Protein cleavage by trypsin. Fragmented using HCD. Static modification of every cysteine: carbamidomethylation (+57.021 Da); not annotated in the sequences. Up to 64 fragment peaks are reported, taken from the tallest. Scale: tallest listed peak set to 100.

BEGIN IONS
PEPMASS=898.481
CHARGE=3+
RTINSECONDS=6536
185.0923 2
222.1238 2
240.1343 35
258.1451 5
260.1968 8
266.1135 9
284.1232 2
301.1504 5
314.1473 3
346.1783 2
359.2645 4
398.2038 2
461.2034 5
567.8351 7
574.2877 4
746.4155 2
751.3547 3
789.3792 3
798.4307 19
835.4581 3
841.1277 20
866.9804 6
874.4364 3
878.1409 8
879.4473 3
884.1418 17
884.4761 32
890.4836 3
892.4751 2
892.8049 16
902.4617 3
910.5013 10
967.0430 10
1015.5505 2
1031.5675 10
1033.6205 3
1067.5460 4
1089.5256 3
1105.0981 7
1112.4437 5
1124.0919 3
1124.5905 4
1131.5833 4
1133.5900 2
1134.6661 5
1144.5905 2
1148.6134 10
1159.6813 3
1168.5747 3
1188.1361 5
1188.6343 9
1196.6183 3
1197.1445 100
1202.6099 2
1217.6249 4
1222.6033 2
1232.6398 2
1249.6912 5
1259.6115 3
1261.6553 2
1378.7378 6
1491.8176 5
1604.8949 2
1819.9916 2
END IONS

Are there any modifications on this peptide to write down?
Yep: carbamylation on the N-terminus.

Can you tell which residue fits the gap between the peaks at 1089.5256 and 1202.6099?
The gap equals 113.0843 and corresponds to leucine or isoleucine (L/I), which has a residue mass of 113.0841.

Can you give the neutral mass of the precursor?
2692.421 Da, found by subtracting 1.00728 from the m/z and multiplying the difference by 3.

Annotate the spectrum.
1197.1445: y22++, 240.1343: int LSG-H2O, 841.1277: y23+++, 798.4307: y22+++, 892.8049: p-NH3+++, 910.5013: y17++, 967.0430: y18++, 1148.6134: y21++, 1031.5675: y19++, 1188.6343: y22-NH3++, 260.1968: y2, 1105.0981: y20++, 567.8351: y10++, 866.9804: y16++, 1378.7378: y12, 1188.1361: y22-H2O++, 258.1451: int LSG, 461.2034: int PSFE, 1134.6661: y10, 301.1504: b2, 1491.8176: y13, 1249.6912: y11, 574.2877: int PSFEL, 1217.6249: b22++, 359.2645: y3, 1089.5256: b10, 1033.6205: y9, 874.4364: b7, 1819.9916: y17, 284.1232: b2-NH3, 892.4751: p-H2O+++, 1202.6099: b11, 1604.8949: y14, 398.2038: b3, 185.0923: int PS, 746.4155: y13++

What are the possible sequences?
(+43.01)-EKPSFELSGALLEDTNTFRGVVIK (very high)